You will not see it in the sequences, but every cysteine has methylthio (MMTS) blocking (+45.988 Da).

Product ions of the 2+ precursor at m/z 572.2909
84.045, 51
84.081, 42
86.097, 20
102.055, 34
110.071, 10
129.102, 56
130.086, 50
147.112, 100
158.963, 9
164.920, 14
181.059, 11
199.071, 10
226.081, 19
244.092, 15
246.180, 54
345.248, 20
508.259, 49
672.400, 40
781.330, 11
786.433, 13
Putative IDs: {"ENNNNNVVVK": 0.99}
Mods: none; Monoisotopic mass: 1142.5680 Da; Error: -0.7 ppm; Matched intensity: 77%; Bonds covered: 5 of 9; Protein match: 5'-3' exoribonuclease 2 (RAT1, Q02792); Location: 792-801; Taxon: Saccharomyces cerevisiae
Annotation: 84.05: E-18 immonium, 84.08: K-17 immonium, 102.06: a1, 129.10: y1-18, 130.09: y1-17, 147.11: y1, 226.08: b2-18, 244.09: b2, 246.18: y2, 345.25: y3, 672.40: y6

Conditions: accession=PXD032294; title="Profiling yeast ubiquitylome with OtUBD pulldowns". Biological source: Saccharomyces cerevisiae. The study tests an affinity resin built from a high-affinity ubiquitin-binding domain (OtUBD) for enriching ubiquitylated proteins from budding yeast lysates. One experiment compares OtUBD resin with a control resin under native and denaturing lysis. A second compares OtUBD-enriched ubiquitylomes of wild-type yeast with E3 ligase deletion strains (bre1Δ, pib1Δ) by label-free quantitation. Experimental condition: material: whole cell lysate, affinity pulldown eluate; medium: YPD; time: mid-exponential phase. Digested with trypsin. Spectra were acquired on Q Exactive.